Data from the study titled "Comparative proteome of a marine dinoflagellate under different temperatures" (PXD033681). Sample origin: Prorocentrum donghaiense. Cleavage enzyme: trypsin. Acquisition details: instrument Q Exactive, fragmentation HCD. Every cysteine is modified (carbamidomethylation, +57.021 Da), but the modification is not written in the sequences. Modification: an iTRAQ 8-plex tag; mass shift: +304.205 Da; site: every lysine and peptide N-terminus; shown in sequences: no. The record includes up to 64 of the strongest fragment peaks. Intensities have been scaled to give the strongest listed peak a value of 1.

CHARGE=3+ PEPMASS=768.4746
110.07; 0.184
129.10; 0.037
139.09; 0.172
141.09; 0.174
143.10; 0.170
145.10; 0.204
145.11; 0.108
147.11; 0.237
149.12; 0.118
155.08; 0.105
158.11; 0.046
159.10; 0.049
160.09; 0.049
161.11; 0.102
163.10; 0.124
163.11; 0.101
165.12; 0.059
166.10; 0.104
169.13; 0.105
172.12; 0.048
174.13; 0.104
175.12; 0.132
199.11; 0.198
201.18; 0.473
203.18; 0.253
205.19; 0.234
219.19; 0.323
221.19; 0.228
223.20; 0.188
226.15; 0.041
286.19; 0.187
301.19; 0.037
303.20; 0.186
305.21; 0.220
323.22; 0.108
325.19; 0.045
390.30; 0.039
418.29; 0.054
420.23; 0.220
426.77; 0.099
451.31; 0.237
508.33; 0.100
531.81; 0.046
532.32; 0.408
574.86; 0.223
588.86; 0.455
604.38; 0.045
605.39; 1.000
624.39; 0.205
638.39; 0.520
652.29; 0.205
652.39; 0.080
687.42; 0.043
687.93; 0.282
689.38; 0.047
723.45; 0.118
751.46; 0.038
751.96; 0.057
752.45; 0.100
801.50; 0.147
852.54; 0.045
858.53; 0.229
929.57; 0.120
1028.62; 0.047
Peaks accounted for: 451.31: y1; 508.33: y2; 605.39: y3; 303.20: y3^2; 801.50: y5; 858.53: y6; 929.57: y7; 1028.62: y8; 420.23: b1; 852.54: b2; 426.77: b2^2; 532.32: b4^2; 588.86: b5^2; 638.39: b6^2; 687.93: b7^2; 723.45: b8^2; 751.96: b9^2; 687.42: y4-17; 155.08: internal-GP; 305.21: intact tag
Candidate sequences:
  DKPNIVVAGPVPGK, 0.99
Calculated mass: 2302.4141 Da
Mass error: -5.3 ppm
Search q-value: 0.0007
Neutral mass: 2302.402 Da
Residues whose order the peaks leave open: P3-N4, P10-V11